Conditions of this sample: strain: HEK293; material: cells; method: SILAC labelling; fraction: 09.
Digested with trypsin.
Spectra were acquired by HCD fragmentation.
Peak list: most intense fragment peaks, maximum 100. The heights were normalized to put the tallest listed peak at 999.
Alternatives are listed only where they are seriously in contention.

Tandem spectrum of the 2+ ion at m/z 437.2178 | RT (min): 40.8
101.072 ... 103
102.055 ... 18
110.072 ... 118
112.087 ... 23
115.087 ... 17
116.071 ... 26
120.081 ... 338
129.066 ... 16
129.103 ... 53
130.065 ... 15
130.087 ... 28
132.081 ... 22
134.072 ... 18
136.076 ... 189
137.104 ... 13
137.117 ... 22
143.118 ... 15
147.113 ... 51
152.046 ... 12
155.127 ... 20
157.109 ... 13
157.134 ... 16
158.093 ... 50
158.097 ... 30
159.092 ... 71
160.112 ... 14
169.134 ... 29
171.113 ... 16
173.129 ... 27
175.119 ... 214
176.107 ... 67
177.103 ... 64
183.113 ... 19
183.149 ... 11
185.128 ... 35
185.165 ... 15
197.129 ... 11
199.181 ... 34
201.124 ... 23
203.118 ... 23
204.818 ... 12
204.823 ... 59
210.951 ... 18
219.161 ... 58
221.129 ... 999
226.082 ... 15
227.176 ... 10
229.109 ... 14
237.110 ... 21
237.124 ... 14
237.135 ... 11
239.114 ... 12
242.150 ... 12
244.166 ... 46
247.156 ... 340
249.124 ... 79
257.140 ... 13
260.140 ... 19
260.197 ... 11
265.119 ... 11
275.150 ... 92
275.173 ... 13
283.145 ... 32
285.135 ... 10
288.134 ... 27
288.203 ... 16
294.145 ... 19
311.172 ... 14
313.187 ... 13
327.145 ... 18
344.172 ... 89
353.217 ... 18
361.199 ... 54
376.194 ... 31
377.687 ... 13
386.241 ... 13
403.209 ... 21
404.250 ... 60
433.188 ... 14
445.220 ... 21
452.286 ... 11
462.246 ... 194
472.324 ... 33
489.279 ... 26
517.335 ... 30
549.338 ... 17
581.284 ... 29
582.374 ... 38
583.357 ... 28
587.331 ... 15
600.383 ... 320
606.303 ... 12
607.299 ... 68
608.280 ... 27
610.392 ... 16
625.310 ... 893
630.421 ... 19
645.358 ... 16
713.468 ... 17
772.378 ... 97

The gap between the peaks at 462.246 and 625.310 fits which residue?
With a residue mass of 163.063, tyrosine (Y) matches the gap of 163.064.

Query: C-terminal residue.
Arginine (R)

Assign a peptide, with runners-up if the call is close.
#1 TFYTWR - 99%

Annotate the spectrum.
112.087 immonium R-NH3; 120.081 immonium F; 136.076 immonium Y; 157.109 y(1)-H2O; 158.093 y(1)-NH3; 159.092 immonium W; 175.119 y(1); 221.129 a(2); 237.124 internal YT-CO; 249.124 b(2); 260.140 internal TW-CO; 265.119 internal YT; 288.134 internal TW; 344.172 y(2)-NH3; 361.199 y(2); 377.687 y(5)-H2O²⁺; 445.220 y(3)-NH3; 462.246 y(3); 607.299 y(4)-H2O; 608.280 y(4)-NH3; 625.310 y(4); 772.378 y(5)